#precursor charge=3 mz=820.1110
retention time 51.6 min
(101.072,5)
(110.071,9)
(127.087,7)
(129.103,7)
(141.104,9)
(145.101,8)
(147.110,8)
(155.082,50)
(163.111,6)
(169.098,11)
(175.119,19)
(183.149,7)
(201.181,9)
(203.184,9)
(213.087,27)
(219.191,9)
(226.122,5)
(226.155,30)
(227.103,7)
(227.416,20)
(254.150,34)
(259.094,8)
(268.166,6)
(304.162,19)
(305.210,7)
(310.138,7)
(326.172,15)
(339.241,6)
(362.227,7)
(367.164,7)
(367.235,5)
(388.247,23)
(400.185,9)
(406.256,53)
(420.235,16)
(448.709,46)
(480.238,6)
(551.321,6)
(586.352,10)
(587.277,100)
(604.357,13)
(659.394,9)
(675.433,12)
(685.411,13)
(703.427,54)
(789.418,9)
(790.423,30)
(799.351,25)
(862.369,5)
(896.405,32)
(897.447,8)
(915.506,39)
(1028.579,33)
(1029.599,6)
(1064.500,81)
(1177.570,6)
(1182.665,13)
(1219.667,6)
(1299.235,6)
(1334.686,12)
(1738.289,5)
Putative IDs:
- [+304.2054]-TPTVPDLPGVLPAPPDGPEER, very high
Modified residues: an iTRAQ 8-plex tag on the N-terminus | Elemental formula: C103[13C]7H176N27[15N]O35 | Theoretical neutral mass: 2457.3058 Da | Precursor mass error: +2.2 ppm | Intensity explained: 71% | From protein: MTSS I-BAR domain containing 1 (MTSS1, A0A8C2PJZ0) | Protein positions: 627-647 | Species: Capra hircus | Measured neutral mass: 2457.311 Da | Order not fixed by the main ion series: P2-T3, P5-D6, P8-G9, P12-A13, P15-D16, G17-E19
Identified fragments: [(127.087, "int PG-CO"), (155.082, "int PG"), (169.098, "int PA"), (175.119, "y1"), (213.087, "int PD"), (227.103, "int PE"), (254.150, "int PGV"), (259.094, "int EE"), (268.166, "int LPG"), (304.162, "y2"), (305.210, "whole tag"), (310.138, "int PPD"), (326.172, "int PDL"), (367.235, "int LPGV"), (400.185, "y7(2+)"), (406.256, "b1"), (448.709, "y8(2+)"), (586.352, "b3-H2O"), (587.277, "y5"), (604.357, "b3"), (675.433, "a4"), (685.411, "b4-H2O"), (703.427, "b4"), (799.351, "y7"), (896.405, "y8"), (915.506, "b6"), (1028.579, "b7"), (1064.500, "y10"), (1177.570, "y11"), (1182.665, "b9")]

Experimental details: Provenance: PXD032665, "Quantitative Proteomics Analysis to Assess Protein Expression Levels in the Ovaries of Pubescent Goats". The sample was sourced from Capra hircus. Conditions of this sample: strain: Anhui white goat; material: ovary; itraq mix: prepubertal and pubertal ovaries. The peptides result from digestion with trypsin. Mass spectrometer used: Q Exactive HF.